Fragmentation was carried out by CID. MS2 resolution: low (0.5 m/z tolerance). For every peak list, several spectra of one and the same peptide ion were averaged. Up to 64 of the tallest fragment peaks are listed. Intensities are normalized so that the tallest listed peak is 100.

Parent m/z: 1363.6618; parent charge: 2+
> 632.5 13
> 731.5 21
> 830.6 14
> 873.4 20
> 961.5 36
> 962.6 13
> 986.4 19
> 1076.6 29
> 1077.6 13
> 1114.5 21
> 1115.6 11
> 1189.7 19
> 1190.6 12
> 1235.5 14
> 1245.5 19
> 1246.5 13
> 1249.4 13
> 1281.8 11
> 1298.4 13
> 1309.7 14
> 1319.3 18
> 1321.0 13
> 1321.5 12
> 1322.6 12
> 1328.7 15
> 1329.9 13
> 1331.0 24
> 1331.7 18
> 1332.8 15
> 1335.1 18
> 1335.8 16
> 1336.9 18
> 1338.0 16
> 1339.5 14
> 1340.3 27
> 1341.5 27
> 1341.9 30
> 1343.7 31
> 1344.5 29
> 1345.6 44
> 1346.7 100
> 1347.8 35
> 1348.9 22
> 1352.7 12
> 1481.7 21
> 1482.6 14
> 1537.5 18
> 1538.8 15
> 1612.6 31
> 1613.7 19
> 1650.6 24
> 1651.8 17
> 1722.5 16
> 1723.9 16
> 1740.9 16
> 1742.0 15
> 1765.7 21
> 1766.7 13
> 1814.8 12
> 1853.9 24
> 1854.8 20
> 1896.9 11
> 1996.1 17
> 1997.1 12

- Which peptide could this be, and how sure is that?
  AHATYDTLLQMEYLDMVVNETLR - 0.99

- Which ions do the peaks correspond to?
  632.5: y5; 731.5: y6; 830.6: y7; 873.4: b8; 961.5: y8; 962.6: y8 13C; 986.4: b9; 1076.6: y9; 1077.6: y9 13C; 1114.5: b10; 1115.6: b10 13C; 1189.7: y10; 1190.6: y10 13C; 1245.5: b11; 1246.5: b11 13C; 1352.7: y11; 1481.7: y12; 1482.6: y12 13C; 1537.5: b13; 1612.6: y13; 1613.7: y13 13C; 1650.6: b14; 1740.9: y14; 1742.0: y14 13C; 1765.7: b15; 1766.7: b15 13C; 1853.9: y15; 1854.8: y15 13C; 1896.9: b16

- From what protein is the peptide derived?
  Cytochrome P450 3A9 (Cyp3a9, P51538), residues 343 to 365.

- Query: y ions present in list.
  y5, y6, y7, y8, y9, y10, y11, y12, y13, y14 and y15.

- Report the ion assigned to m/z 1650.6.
  Identity of m/z 1650.6: b14 - the first 14 residues (AHATYDTLLQMEYL), charge 1+.